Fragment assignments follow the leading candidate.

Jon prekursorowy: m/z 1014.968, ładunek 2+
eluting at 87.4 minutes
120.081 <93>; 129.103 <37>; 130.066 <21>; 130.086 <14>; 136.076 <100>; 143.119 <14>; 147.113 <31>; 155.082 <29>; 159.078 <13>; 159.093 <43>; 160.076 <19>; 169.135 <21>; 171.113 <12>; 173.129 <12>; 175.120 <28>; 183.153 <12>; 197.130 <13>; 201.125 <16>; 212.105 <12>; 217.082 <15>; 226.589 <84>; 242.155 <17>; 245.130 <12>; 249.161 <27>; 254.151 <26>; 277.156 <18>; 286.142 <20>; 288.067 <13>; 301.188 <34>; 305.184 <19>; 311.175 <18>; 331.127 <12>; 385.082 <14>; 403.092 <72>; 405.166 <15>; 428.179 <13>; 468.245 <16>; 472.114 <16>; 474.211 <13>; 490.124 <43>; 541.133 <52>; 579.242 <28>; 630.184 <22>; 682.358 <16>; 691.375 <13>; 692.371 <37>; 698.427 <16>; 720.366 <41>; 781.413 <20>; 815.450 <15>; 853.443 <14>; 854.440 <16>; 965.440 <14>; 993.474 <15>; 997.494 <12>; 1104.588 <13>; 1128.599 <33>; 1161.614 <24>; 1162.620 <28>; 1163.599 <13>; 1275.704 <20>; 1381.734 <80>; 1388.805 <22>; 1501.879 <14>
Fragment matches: 136.076 is Y immonium, 120.081 is F immonium, 1381.734 is y13, 403.092 is b4, 490.124 is b5, 129.103 is y1-H2O, 1128.599 is y10, 147.113 is y1, 254.151 is internal-PGV, 630.184 is b7-H2O, 781.413 is y7, 305.184 is y3, 468.245 is y4, 472.114 is b5-H2O, 385.082 is b4-H2O, 130.086 is y1-NH3, 288.067 is b3, 691.375 is y13 2+, 997.494 is y9-H2O
Assignment: C[+39.9949]GSDSSAPGVLSFVDVYTGK
Chance of being right: 40%
Other contenders: none of these, 60%
Neutral mass: 2027.921 Da

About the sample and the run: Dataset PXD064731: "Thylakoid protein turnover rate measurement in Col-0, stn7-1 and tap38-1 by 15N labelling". Origin (species): Arabidopsis thaliana. Recorded for this sample: strain: Col-0; genotype: wild type; treatment: 15N metabolic labelling. Peptides were generated by digestion with trypsin. The instrument was Orbitrap Exploris 240, and the fragmentation method was HCD.